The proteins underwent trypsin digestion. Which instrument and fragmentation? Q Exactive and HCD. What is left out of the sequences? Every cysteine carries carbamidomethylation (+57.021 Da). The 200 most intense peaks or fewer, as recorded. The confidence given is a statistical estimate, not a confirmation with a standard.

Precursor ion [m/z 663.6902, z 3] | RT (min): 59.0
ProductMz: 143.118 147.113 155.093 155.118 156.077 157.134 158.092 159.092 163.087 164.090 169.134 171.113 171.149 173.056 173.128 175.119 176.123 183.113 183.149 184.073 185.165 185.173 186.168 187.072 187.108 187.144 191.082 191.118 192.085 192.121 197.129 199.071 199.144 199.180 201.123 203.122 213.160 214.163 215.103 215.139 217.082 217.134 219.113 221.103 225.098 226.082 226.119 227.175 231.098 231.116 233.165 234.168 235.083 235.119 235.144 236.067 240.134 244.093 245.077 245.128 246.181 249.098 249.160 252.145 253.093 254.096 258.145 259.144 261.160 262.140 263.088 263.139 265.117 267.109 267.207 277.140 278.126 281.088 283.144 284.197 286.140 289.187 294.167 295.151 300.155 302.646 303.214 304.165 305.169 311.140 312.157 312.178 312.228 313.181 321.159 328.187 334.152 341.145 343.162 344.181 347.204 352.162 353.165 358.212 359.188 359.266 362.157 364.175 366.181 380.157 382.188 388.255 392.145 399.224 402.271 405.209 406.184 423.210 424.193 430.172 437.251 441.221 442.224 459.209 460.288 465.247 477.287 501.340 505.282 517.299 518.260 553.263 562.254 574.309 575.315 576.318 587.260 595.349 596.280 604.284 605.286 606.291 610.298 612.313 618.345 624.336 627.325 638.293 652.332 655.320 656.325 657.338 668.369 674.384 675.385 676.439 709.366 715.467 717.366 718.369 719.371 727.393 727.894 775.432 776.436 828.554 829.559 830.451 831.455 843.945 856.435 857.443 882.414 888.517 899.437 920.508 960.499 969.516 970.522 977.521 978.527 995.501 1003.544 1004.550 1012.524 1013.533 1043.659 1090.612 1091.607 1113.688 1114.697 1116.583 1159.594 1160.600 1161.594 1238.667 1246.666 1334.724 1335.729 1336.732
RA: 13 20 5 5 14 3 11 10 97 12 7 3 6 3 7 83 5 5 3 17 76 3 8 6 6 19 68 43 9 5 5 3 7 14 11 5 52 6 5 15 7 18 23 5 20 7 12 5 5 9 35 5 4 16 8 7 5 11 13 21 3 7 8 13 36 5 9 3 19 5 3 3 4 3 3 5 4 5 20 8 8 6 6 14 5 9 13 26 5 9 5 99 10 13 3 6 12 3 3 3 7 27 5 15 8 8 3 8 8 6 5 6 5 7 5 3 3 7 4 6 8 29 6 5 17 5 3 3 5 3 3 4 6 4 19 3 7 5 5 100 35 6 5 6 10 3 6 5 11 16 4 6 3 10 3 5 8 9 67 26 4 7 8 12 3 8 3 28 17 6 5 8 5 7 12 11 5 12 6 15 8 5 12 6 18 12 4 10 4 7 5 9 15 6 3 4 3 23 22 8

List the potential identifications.
[Carbamyl]-FIVDHPFLFLIYEHR
Estimated confidence: very likely

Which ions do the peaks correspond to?
158.092: y1-NH3; 163.087: a1; 164.090: a1 M+1; 175.119: y1; 176.123: y1 M+1; 185.165: internal IV-CO; 186.168: internal IV-CO M+1; 187.108: internal VD-CO; 191.082: b1; 192.085: b1 M+1; 199.180: internal LI-CO; 213.160: internal IV; 214.163: internal IV M+1; 215.103: internal VD; 217.134: internal PF-CO; 225.098: internal DH-CO; 227.175: internal LI; 233.165: internal FL-CO; 234.168: internal FL-CO M+1; 235.119: internal HP; 245.128: internal PF; 249.098: internal EH-H2O; 253.093: internal DH; 254.096: internal DH M+1; 261.160: internal FL; 267.109: internal EH; 294.167: y2-H2O; 295.151: y2-NH3; 302.646: y4^2; 304.165: b2; 305.169: b2 M+1; 312.178: y2; 313.181: y2 M+1; 328.187: internal IVD; 352.162: internal VDH; 353.165: internal VDH M+1; 358.212: internal PFL; 359.188: y5^2; 382.188: internal HPF; 423.210: y3-H2O; 424.193: y3-NH3; 430.172: internal YEH; 441.221: y3; 442.224: y3 M+1; 465.247: internal IVDH; 505.282: internal PFLF; 518.260: b4; 587.260: y4-NH3; 604.284: y4; 605.286: y4 M+1; 606.291: y4 M+2; 627.325: a5; 655.320: b5; 656.325: b5 M+1; 717.366: y5; 718.369: y5 M+1; 719.371: y5 M+2; 727.393: y11-H2O^2; 727.894: y11-H2O^2 M+1; 830.451: y6; 831.455: y6 M+1; 899.437: b7; 960.499: y7-NH3; 977.521: y7; 978.527: y7 M+1; 1012.524: b8; 1013.533: b8 M+1; 1090.612: y8; 1091.607: y8 M+1; 1159.594: b9; 1160.600: b9 M+1; 1161.594: b9 M+2; 1334.724: y10; 1335.729: y10 M+1; 1336.732: y10 M+2

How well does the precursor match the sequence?
Theoretical m/z 663.6842; mass error +9.0 ppm.